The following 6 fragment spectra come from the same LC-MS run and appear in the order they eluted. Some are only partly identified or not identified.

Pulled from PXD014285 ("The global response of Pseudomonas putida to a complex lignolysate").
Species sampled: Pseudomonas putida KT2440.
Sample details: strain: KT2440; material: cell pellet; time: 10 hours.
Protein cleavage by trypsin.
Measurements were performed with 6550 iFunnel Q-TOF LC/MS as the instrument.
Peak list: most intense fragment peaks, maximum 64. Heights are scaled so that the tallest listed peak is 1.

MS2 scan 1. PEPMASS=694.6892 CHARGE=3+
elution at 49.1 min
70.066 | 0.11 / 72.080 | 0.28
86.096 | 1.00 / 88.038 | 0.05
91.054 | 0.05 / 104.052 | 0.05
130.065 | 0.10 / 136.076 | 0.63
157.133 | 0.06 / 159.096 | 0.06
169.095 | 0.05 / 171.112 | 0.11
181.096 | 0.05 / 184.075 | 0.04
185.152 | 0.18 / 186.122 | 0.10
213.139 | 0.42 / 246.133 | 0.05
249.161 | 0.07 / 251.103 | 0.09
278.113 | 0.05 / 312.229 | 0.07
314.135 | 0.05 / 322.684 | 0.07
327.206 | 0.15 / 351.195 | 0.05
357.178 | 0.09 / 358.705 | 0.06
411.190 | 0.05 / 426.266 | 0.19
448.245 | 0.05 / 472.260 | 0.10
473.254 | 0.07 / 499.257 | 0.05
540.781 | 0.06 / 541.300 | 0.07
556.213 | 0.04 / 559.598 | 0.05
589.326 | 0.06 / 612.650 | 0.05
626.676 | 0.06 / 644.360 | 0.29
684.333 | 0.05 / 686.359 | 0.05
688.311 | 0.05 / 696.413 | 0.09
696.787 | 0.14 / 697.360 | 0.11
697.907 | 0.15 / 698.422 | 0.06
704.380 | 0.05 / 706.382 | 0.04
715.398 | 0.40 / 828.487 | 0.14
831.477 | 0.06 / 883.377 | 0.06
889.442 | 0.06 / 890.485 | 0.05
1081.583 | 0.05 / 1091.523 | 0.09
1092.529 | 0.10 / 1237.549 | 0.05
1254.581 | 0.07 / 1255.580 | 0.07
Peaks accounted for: 644.360 = y6 | 322.684 = y6++ | 715.398 = y7 | 828.487 = y8 | 327.206 = b3 | 426.266 = b4 | 589.326 = b5 | 889.442 = b7 | 1091.523 = b9 | 1254.581 = b10 | 686.359 = b6-NH3 | 1237.549 = b10-NH3 | 278.113 = int(YN) | 314.135 = int(PDT) | 70.066 = immonium P | 72.080 = immonium V | 86.096 = immonium L/I | 88.038 = immonium D | 136.076 = immonium Y | 1092.529 = b9 isotope | 1255.580 = b10 isotope
Shortlist:
* VLNVYNWSDYIAPDTIAK, 90%
Precursor mass error: -0.6 ppm; Protein match: Spermidine/putrescine ABC transporter-periplasmic subunit (spuD, Q88CJ9); Order not fixed by the main ion series: V1-N3, N6-W7, S8-D9, P13-K18

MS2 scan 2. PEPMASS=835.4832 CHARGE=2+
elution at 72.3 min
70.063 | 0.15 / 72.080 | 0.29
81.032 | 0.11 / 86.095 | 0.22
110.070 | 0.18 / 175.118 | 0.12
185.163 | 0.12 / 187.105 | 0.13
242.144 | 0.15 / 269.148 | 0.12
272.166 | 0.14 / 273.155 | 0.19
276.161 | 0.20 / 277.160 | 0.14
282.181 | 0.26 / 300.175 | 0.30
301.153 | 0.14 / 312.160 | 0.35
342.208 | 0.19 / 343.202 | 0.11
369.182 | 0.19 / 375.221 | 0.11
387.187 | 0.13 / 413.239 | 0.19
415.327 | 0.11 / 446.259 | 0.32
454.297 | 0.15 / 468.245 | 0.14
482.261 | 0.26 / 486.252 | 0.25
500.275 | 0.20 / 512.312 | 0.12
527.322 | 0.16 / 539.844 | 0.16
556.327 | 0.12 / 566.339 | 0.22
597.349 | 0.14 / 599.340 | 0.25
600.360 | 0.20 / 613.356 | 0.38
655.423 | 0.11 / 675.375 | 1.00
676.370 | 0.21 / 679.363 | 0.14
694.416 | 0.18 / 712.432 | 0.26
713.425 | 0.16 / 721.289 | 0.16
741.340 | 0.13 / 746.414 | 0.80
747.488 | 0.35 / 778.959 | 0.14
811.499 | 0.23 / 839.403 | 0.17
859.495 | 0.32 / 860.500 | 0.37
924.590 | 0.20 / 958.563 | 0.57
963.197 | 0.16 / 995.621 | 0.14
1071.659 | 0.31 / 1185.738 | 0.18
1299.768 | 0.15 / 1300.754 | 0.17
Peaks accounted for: 276.161 = y2 | 375.221 = y3 | 446.259 = y4 | 675.375 = y7 | 746.414 = y8 | 859.495 = y9 | 958.563 = y10 | 1071.659 = y11 | 1299.768 = y13 | 187.105 = b2 | 486.252 = b5 | 599.340 = b6 | 712.432 = b7 | 811.499 = b8 | 924.590 = b9 | 995.621 = b10 | 500.275 = y5-NH3 | 527.322 = y11-H2O++ | 282.181 = b3-H2O | 468.245 = b5-H2O | 694.416 = b7-H2O | 301.153 = int(AGTA) | 342.208 = int(DLI) | 343.202 = int(LAGT) | 72.080 = immonium V | 86.095 = immonium L/I
Shortlist:
* VSLADLIVLAGTAAVEK, 99%
Precursor mass error: -8.6 ppm; Protein match: Catalase-peroxidase (katG, Q88GQ0); Order not fixed by the main ion series: V1-S2, L3-A4, G11-A13, E16-K17

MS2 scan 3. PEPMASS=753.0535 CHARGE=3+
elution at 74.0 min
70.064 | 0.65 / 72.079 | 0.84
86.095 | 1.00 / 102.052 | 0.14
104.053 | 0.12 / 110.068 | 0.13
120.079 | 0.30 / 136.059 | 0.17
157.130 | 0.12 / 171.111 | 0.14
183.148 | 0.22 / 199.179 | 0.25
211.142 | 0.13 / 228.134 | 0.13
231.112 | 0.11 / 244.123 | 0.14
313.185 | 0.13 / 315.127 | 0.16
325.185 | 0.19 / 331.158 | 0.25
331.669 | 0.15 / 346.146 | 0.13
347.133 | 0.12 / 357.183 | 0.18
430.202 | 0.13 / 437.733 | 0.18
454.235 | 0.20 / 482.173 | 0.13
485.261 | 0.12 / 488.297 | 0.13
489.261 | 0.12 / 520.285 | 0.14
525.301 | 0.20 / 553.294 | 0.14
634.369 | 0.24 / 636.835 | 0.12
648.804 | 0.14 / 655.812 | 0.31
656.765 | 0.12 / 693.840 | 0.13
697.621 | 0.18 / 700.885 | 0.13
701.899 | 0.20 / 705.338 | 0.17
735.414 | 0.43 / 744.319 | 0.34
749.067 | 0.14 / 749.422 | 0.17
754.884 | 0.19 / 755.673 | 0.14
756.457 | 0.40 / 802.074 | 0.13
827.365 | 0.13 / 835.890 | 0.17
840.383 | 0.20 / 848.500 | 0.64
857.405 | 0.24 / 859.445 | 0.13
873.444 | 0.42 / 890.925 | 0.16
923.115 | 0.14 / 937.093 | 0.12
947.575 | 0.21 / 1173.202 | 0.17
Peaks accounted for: 634.369 = y5 | 735.414 = y6 | 848.500 = y7 | 947.575 = y8 | 744.319 = b7 | 857.405 = b8 | 357.183 = y3-NH3 | 840.383 = b8-NH3 | 331.158 = a3 | 228.134 = int(LN) | 454.235 = int(PLNE) | 70.064 = immonium P | 72.079 = immonium V | 86.095 = immonium L/I | 120.079 = immonium F
Shortlist:
* TEQDAQALPLNEVLTFLQAR, 90%
Precursor mass error: -16.1 ppm; Protein match: Proline--tRNA ligase (proS, Q88NK2); Order not fixed by the main ion series: T1-A7, P9-E12, F16-R20

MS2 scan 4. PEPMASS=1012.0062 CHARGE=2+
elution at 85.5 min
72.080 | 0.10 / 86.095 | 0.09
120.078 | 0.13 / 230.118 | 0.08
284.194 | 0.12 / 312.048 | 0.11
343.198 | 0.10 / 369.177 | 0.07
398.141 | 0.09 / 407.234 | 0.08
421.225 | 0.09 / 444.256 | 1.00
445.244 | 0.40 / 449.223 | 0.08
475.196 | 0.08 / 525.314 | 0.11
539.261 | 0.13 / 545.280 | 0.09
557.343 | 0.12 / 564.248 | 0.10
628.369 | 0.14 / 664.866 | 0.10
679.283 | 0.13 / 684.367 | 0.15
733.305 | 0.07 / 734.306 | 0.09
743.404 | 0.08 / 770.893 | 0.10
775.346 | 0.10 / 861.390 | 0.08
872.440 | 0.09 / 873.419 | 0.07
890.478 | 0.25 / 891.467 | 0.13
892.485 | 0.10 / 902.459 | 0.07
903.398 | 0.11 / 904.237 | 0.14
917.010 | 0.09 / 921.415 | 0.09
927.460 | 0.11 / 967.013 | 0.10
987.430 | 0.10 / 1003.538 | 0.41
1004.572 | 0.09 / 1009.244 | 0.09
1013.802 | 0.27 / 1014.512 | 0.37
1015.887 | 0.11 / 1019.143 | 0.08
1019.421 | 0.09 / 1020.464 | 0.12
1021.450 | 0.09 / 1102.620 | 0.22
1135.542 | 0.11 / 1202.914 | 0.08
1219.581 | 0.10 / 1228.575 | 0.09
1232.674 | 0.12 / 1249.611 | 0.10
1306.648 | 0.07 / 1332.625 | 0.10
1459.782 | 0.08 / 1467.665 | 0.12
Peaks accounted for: 444.256 = y4 | 557.343 = y5 | 628.369 = y6 | 743.404 = y7 | 890.478 = y8 | 1003.538 = y9 | 1102.620 = y10 | 1459.782 = y13 | 449.223 = b4 | 564.248 = b5 | 679.283 = b6 | 921.415 = b8 | 1020.464 = b9 | 903.398 = b8-H2O | 421.225 = a4 | 72.080 = immonium V | 86.095 = immonium L/I | 120.078 = immonium F
Shortlist:
* LGFMDDLEVIFDAIPATR, 99%
Precursor mass error: -7.6 ppm; Protein match: ATP-dependent RNA helicase DeaD (deaD, Q88LR1); Order not fixed by the main ion series: L1-M4, L7-E8, P15-R18

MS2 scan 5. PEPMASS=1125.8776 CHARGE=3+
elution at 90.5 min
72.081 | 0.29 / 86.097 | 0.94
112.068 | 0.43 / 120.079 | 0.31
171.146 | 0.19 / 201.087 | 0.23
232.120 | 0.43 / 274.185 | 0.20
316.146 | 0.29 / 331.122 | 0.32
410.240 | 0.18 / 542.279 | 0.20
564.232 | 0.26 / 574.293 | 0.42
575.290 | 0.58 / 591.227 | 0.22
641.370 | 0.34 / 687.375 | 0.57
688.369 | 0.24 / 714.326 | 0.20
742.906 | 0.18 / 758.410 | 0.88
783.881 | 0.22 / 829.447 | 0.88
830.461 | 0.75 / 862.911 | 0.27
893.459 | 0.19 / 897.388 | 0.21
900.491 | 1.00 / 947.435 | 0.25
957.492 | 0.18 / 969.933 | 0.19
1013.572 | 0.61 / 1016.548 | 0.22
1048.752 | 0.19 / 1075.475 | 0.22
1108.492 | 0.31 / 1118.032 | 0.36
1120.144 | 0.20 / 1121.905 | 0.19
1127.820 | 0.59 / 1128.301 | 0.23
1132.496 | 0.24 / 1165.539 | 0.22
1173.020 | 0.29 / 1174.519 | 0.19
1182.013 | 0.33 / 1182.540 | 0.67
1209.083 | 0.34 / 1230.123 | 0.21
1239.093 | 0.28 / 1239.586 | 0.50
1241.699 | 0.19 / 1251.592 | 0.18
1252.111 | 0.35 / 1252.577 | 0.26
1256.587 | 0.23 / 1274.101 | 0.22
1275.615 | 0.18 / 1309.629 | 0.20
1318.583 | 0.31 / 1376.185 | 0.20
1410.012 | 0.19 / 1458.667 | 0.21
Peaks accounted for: 274.185 = y2 | 574.293 = y5 | 687.375 = y6 | 758.410 = y7 | 829.447 = y8 | 900.491 = y9 | 1013.572 = y10 | 1241.699 = y12 | 1251.592 = y23++ | 897.388 = b16++ | 1274.101 = b23++ | 1309.629 = b24++ | 1173.020 = b21-H2O++ | 331.122 = int(DQS) | 72.081 = immonium V | 86.097 = immonium L/I
Shortlist:
* VSIDQSLMSTDEDDKEVLEDLIAAALNDAVR, 90%
Precursor mass error: -8.6 ppm; Protein match: Nucleoid-associated protein PP_4268 (PP_4268, Q88F31); Order not fixed by the main ion series: V1-M8, S9-E16, V17-E19, D20-L21, N27-A29, V30-R31

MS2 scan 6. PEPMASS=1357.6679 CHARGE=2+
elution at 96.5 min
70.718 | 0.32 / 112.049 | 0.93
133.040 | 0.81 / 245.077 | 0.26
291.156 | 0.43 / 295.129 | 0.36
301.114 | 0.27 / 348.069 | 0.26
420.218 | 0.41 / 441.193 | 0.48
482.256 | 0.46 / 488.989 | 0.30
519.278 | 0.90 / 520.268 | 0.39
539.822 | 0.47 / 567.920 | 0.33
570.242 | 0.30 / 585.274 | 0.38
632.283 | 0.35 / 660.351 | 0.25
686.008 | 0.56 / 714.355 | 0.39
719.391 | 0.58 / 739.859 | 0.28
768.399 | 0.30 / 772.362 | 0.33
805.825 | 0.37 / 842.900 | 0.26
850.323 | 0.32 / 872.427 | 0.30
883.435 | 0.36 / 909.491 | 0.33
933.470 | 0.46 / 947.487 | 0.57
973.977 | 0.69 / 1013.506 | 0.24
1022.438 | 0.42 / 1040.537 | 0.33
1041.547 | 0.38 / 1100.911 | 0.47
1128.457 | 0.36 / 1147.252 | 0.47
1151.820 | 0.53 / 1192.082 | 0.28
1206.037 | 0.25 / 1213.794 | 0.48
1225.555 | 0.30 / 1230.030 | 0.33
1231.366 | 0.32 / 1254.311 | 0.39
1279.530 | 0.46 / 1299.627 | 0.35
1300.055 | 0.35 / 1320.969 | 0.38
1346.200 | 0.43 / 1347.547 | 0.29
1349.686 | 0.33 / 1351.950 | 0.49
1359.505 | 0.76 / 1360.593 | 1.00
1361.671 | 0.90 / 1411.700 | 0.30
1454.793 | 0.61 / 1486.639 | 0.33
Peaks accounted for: 519.278 = y5 | 719.391 = y7 | 947.487 = y9 | 1040.537 = b9 | 1411.700 = b12 | 1041.547 = b9 isotope
Shortlist:
* LPDEVELMIEELLDQPMTVVESGK, 60%
* other, 40%